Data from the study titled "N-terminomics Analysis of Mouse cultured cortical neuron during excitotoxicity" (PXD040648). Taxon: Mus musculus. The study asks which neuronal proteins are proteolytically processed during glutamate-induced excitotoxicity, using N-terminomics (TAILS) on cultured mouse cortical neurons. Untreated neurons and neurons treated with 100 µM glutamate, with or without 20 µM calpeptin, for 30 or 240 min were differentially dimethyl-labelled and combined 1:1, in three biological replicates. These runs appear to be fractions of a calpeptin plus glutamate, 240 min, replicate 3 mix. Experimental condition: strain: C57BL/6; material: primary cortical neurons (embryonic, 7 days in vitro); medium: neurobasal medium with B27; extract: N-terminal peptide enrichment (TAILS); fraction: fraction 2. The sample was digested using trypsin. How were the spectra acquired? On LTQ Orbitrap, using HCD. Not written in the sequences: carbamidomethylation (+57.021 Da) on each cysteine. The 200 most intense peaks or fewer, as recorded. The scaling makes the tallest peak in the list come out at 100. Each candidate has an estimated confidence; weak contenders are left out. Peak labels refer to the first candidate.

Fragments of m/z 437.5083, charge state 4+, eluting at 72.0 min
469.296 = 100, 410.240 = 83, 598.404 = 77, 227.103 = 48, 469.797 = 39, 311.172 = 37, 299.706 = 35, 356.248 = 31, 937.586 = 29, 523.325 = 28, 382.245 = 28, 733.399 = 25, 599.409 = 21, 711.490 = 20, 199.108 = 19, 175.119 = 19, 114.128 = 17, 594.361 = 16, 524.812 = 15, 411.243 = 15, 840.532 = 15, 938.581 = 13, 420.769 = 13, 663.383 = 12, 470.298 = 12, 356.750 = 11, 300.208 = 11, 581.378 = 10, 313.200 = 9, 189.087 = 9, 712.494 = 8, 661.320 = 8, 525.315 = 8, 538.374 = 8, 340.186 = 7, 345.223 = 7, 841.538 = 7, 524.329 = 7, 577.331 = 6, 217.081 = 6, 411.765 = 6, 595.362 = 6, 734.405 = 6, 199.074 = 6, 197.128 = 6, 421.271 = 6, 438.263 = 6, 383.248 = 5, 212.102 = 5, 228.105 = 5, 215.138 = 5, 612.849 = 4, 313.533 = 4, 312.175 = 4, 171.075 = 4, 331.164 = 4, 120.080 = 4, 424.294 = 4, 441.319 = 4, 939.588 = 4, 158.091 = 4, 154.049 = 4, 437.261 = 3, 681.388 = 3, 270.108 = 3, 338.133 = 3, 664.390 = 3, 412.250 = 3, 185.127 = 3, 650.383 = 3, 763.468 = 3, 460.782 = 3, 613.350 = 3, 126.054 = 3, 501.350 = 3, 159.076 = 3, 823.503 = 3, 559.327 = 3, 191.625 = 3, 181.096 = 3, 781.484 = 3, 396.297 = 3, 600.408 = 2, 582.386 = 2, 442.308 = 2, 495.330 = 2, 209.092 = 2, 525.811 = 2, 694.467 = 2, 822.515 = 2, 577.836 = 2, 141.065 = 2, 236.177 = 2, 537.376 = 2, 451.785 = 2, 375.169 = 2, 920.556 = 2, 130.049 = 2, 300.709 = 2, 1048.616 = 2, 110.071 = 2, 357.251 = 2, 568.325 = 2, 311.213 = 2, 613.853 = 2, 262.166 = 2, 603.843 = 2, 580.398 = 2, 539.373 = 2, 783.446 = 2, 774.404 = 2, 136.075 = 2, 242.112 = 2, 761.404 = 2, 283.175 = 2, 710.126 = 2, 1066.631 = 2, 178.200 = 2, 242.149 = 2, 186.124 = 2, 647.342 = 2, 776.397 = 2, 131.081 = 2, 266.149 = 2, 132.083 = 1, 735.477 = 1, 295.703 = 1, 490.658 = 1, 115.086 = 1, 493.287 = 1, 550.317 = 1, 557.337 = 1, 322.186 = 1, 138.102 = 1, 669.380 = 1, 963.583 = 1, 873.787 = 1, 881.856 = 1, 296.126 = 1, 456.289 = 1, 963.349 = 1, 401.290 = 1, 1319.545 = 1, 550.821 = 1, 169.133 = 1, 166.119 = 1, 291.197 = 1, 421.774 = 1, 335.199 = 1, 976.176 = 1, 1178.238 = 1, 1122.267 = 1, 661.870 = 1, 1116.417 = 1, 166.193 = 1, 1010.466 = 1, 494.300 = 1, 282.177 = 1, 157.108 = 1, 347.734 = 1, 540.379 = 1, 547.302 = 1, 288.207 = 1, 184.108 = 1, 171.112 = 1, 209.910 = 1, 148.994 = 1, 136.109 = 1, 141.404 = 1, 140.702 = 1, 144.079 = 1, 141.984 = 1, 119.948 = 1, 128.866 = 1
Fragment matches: 469.296 y8^2, 410.240 b4, 598.404 y5, 227.103 EP internal, 469.797 y8^2+i, 311.172 b3, 299.706 y5^2, 356.248 y6^2, 937.586 y8, 523.325 b5, 382.245 a4, 599.409 y5+i, 711.490 y6, 199.108 EP-CO internal, 175.119 y1, 594.361 b6, 524.812 y9-H2O^2, 411.243 b4+i, 840.532 y7, 938.581 y8+i, 420.769 y7^2, 663.383 b7-H2O, 470.298 y8^2+2i, 356.750 y6^2+i, 300.208 y5^2+i, 581.378 y5-NH3, 313.200 y8^3, 189.087 SE-CO internal, 712.494 y6+i, 525.315 y9-H2O^2+i, 340.186 PEI internal, 345.223 y3, 841.538 y7+i, 524.329 b5+i, 577.331 y10^2, 217.081 SE internal, 411.765 y7-H2O^2, 595.362 b6+i, 197.128 b2, 421.271 y7^2+i, 383.248 a4+i, 212.102 PN internal, 228.105 EP internal+i, 612.849 y11^2, 313.533 y8^3+i, 312.175 b3+i, 424.294 IPK[+28.0313]G internal, 939.588 y8+2i, 158.091 y1-NH3, 681.388 b7, 664.390 b7-H2O+i, 412.250 b4+2i, 185.127 LA internal, 650.383 PEIPK[+28.0313]G internal, 460.782 y8-NH3^2, 613.350 y11^2+i, 501.350 y4, 159.076 AS internal, 823.503 y7-NH3, 600.408 y5+2i, 582.386 y5-NH3+i, 495.330 a5, 209.092 EP-H2O internal, 694.467 y6-NH3, 822.515 y7-H2O, 577.836 y10^2+i, 141.065 AS-H2O internal, 920.556 y8-NH3, 300.709 y5^2+2i, 1048.616 y9-H2O, 357.251 y6^2+2i, 568.325 y10-H2O^2, 613.853 y11^2+2i, 603.843 y11-H2O^2, 283.175 a3, 1066.631 y9, 131.081 AS-CO internal, 169.133 a2, 421.774 y7^2+2i, 157.108 y1-H2O, 347.734 y6-NH3^2, 288.207 y2, 184.108 PN-CO internal, 171.112 GI internal
Leading candidate: [+28.0313]-APNVLASEPEIPK[+28.0313]GIR (90%)
PTMs: dimethylation on the N-terminus and dimethylation on K13
Mass error: +0.1 ppm
Matched intensity: 81%
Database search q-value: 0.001
Protein match: Adenylate kinase 2, mitochondrial (Ak2, Q9WTP6)
Observed mass: 1746.004 Da
Residues the ladder does not order: A1-P2